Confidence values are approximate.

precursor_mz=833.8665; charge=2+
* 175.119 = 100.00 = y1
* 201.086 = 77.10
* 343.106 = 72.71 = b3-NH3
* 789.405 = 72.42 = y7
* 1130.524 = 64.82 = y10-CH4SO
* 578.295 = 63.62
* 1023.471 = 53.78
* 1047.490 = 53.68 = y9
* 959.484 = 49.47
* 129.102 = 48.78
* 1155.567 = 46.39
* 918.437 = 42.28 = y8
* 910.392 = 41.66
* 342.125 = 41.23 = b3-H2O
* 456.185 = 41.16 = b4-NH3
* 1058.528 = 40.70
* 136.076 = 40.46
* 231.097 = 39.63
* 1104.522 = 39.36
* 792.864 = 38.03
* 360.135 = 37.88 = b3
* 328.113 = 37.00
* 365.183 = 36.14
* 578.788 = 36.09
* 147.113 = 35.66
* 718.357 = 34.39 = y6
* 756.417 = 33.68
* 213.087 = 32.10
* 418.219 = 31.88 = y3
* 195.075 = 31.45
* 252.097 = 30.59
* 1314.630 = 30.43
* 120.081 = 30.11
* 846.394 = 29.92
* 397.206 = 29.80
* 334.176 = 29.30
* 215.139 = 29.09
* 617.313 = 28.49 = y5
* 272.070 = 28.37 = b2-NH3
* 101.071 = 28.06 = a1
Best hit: QC[+57.0215]ALM[+15.9949]EEATAQGWR, 0.99
Modifications: carbamidomethylation on C2 and oxidation on M5
Elemental formula: C68H107N21O24S2
Theoretical neutral mass: 1665.7239 Da
Mass error: -3.3 ppm
Explained intensity: 40%
Organism: Phaeodactylum tricornutum
Measured neutral mass: 1665.718 Da
Residues the ladder does not order: Q1-A3, L4-M5, A10-Q11, G12-W13

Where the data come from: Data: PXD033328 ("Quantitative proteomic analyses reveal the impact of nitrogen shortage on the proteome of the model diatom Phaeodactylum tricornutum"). Organism of origin: Phaeodactylum tricornutum. The study provides a reference proteome of the model diatom Phaeodactylum tricornutum under nitrogen shortage. Cells were grown for 7 days in triplicate flasks in nitrogen-rich (10N10P) or nitrate-free (00N10P) artificial seawater medium, and proteomes were compared by label-free quantitative proteomics. Proteins were digested with trypsin. Acquisition: HCD on Q Exactive HF.